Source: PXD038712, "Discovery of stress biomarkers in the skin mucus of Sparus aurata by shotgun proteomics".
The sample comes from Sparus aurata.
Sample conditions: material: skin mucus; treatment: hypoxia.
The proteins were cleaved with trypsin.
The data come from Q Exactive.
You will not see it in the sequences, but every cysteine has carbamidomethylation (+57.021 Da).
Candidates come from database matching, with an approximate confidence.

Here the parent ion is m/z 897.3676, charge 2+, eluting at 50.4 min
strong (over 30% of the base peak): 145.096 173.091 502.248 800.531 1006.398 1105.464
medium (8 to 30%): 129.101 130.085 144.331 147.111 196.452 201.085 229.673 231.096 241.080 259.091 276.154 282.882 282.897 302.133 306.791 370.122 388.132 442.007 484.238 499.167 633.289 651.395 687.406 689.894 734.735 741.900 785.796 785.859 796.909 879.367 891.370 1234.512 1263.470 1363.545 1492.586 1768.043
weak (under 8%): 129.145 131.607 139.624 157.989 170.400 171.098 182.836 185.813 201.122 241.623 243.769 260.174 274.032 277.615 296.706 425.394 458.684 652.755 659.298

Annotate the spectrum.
{"y1+": 147.111, "y2+": 276.154, "y4+": 502.248, "y5+": 633.289, "y7+": 891.370, "y8+": 1006.398, "y9+": 1105.464, "y10+": 1234.512, "y11+": 1363.545, "y12+": 1492.586, "b2+": 173.091, "b3+": 302.133, "y1-H2O+": 129.101, "y1-NH3+": 130.085, "y4-H2O+": 484.238, "a2+": 145.096, "internal AE": 201.085, "internal EE-CO": 231.096, "internal EE-H2O": 241.080, "internal EE": 259.091, "internal EEE-H2O": 370.122, "internal EEE": 388.132}

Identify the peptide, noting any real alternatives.
1. TAEEEEVDEEMPEEK [99%]

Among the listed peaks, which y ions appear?
y1, y2, y4, y5, y7, y8, y9, y10, y11 and y12.